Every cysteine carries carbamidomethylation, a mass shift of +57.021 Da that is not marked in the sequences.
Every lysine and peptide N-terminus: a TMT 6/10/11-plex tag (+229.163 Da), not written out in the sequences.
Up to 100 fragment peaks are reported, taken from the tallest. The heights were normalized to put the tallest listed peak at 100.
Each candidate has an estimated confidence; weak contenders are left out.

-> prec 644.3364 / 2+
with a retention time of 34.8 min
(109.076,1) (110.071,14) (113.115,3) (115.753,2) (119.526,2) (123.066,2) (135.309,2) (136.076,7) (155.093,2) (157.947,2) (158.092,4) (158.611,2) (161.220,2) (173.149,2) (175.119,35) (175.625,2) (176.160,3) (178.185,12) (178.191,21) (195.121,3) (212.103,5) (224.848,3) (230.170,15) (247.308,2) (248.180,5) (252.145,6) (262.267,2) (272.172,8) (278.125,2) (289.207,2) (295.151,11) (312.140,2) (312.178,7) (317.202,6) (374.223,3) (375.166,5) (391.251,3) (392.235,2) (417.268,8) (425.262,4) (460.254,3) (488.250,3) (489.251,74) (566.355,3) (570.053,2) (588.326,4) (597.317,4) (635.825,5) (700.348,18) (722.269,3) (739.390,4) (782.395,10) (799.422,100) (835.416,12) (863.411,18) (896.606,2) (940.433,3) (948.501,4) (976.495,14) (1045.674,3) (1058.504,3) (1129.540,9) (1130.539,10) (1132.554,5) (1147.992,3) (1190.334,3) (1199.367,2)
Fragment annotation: 175.119 (y1 +R), 312.178 (y2 +H), 425.262 (y3 +L), 588.326 (y4 +Y), 799.422 (y6 +PN), 317.202 (b1 +S), 374.223 (b2 +G), 489.251 (b3 +D), 700.348 (b5 +PN), 863.411 (b6 +Y), 976.495 (b7 +L), 158.092 (y1-NH3), 295.151 (y2-NH3), 782.395 (y6-NH3), 289.207 (a1), 835.416 (a6), 948.501 (a7), 635.825 (parent-NH3²⁺), 212.103 (PN internal), 375.166 (PNY internal), 488.250 (PNYL internal), 110.071 (immonium H), 136.076 (immonium Y), 230.170 (cleaved tag)
Candidate peptides:
* SGDPNYLHR 99%
Molecular formula: C53[13C]4H87N16[15N]O17
Calculated monoisotopic mass: 1286.6570 Da
Mass error: +0.9 ppm
Bonds covered: 7 of 8
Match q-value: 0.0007
Protein match: Serine/threonine-protein phosphatase 2A 65 kDa regulatory subunit A alpha isoform (PPP2R1A, P30153)
Residues the ladder does not order: P4-N5

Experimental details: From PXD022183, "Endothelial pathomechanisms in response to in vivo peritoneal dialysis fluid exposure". Organism: Homo sapiens. The digest was prepared with trypsin. Instrument: Q Exactive; fragmentation: HCD.